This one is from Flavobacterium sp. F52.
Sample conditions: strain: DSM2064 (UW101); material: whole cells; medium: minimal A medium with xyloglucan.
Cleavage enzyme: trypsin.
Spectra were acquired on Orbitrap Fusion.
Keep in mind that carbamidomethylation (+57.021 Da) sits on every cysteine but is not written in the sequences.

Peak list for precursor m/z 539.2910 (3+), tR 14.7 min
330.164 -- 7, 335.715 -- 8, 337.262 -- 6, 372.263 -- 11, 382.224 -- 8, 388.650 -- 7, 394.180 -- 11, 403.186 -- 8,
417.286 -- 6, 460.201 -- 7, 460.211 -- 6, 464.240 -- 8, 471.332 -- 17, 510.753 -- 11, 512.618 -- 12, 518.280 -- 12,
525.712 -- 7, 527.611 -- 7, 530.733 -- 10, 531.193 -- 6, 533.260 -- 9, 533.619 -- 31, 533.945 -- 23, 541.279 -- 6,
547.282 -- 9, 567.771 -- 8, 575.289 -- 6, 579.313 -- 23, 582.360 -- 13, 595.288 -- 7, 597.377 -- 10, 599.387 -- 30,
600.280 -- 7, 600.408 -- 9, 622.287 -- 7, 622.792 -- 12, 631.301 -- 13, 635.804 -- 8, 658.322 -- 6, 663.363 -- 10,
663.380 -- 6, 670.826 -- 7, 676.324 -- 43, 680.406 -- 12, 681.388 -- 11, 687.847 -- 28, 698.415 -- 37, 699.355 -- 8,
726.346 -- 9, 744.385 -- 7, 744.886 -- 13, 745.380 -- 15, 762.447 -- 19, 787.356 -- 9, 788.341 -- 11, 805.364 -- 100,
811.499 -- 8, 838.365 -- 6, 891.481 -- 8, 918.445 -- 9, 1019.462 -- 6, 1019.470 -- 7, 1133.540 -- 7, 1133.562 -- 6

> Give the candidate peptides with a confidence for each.
KILQNTIEEEDKR
Estimated confidence: very high, 99%

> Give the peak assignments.
805.364 (y6) | 676.324 (y5) | 698.415 (b6) | 533.619 (parent-NH3³⁺) | 687.847 (y11²⁺) | 631.301 (y10²⁺) | 680.406 (b6-H2O) | 622.792 (y10-NH3²⁺) | 394.180 (y6-H2O²⁺) | 681.388 (b6-NH3) | 788.341 (y6-NH3) | 597.377 (b5) | 787.356 (y6-H2O) | 547.282 (y4) | 918.445 (y7) | 811.499 (b7) | 403.186 (y6²⁺) | 744.385 (y12²⁺) | 1133.540 (y9) | 337.262 (b3-H2O)

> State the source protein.
RNA polymerase sigma 54 subunit RpoN (NU08_1593, A0A444W068, Flavobacterium anhuiense), residues 432 to 444; number of other genes with the same peptide: 1.

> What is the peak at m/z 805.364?
That's y6 at m/z 805.364, in other words the last 6 residues (EEEDKR), charge 1+.